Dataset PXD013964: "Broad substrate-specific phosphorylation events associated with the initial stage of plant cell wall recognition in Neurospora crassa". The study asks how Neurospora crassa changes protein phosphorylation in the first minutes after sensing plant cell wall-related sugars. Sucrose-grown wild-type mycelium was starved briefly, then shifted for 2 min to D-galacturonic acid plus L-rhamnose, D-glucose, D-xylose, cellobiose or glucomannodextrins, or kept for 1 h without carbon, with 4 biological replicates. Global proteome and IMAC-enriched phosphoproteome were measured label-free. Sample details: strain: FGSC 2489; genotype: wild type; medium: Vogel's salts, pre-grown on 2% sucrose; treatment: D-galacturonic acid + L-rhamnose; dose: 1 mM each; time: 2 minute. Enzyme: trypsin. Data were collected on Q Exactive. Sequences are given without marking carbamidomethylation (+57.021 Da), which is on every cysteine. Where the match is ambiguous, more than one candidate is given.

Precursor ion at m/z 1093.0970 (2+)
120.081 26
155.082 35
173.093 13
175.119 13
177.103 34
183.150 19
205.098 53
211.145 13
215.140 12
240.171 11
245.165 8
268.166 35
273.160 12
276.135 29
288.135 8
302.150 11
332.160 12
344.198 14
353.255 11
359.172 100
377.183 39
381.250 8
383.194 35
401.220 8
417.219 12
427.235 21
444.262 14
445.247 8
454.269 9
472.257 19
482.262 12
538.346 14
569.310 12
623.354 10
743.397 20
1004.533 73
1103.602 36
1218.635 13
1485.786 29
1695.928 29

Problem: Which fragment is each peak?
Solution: 175.12 = y1 +R; 623.35 = y5; 1004.53 = y8 +PFH; 1103.60 = y9 +V; 1218.64 = y10 +D; 1485.79 = y13 +PGI; 743.40 = y13++; 1695.93 = y15 +PL; 205.10 = b2 +GF; 276.14 = b3 +A; 377.18 = b4 +T; 359.17 = b4-H2O; 472.26 = b5-H2O; 569.31 = b6-H2O; 177.10 = a2; 155.08 = int PG; 173.09 = int AT; 183.15 = int IP-CO; 211.15 = int IP; 215.14 = int TI; 268.17 = int LPG; 344.20 = int VPF; 381.25 = int LPGI; 383.19 = int PGID; 482.26 = int PGIDV; 120.08 = immonium F

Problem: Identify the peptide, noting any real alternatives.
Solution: GFATIPLPGIDVPFHSTFLR (prob. 0.99)